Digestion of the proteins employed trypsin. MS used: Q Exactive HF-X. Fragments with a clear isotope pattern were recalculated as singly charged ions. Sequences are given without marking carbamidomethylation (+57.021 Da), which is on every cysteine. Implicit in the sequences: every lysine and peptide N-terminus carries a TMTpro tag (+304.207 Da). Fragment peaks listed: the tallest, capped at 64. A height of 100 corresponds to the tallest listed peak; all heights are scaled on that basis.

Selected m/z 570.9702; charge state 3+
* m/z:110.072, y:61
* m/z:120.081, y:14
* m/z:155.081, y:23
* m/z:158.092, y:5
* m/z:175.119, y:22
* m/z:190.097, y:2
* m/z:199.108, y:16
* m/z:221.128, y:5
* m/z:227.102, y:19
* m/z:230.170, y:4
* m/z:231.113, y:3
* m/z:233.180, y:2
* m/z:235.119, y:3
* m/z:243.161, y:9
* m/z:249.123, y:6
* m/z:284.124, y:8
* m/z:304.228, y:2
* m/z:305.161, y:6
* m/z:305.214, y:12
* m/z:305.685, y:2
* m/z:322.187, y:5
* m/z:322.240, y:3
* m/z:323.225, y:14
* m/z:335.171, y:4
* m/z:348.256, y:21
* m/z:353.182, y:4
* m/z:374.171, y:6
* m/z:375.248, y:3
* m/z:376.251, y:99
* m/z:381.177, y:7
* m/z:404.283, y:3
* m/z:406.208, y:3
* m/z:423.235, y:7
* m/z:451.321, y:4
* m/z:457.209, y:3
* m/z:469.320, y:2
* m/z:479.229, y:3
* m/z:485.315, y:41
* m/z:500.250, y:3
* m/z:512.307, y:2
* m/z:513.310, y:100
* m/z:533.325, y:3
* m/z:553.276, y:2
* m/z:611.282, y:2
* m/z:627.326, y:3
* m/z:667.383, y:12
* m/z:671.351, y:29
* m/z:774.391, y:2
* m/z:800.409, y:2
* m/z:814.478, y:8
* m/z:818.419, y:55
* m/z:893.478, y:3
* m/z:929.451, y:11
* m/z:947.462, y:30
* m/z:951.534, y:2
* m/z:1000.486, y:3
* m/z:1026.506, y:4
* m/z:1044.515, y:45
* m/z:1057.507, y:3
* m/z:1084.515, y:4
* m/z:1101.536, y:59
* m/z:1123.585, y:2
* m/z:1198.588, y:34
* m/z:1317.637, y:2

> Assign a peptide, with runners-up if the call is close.
AHPGPEFTFTFR - 0.99

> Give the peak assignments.
b_2 at 513.310; b_1 at 376.251; imm H at 110.072; y_9 at 1101.536; y_6 at 818.419; y_8 at 1044.515; a_2 at 485.315; y_10 at 1198.588; y_7 at 947.462; y_5 at 671.351; internal PG at 155.081; y_1 at 175.119; a_1 at 348.256; internal PE at 227.102; internal PE-CO at 199.108; imm F at 120.081; b_4 at 667.383; whole tag at 305.214; y_7-H2O at 929.451; internal GPE at 284.124; y_3 at 423.235; internal PGPE at 381.177; y_2-NH3 at 305.161; internal PEF at 374.171; internal FT at 249.123; y_2 at 322.187; y_1-NH3 at 158.092; internal FT-CO at 221.128; y_8-H2O at 1026.506; y_9-NH3 at 1084.515; internal HP at 235.119; y_3-NH3 at 406.208; internal FT-H2O at 231.113; b_6 at 893.478; y_4-NH3 at 553.276; b_3²⁺ at 305.685; y_6-H2O at 800.409; y_11-H2O at 1317.637; b_8-H2O at 1123.585

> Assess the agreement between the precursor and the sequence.
The deviation from the calculated m/z of 570.9690 is +2.2 ppm.

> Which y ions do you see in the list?
y1, y2, y3, y5, y6, y7, y8, y9 and y10.

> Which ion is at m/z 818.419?
That peak, m/z 818.419, is y_6: the last 6 residues (FTFTFR), charge 1+.